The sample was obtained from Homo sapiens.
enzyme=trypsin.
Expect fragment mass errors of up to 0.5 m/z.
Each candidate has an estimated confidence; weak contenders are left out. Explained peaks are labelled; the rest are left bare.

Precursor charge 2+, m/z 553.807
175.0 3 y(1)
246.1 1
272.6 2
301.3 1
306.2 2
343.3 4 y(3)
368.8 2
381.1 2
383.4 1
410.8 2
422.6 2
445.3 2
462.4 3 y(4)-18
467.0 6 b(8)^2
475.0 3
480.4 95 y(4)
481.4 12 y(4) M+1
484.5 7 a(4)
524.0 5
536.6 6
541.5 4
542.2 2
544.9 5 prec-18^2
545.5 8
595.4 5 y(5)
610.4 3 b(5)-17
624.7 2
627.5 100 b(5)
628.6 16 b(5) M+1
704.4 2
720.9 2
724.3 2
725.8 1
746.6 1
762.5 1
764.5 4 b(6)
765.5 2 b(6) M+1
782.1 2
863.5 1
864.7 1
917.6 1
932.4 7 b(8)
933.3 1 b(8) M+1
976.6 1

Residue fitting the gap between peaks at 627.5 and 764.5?
The residue mass of histidine (H) is 137.1, which matches the gap of 137.0.

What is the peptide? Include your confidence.
LLREDHPAR [almost certain]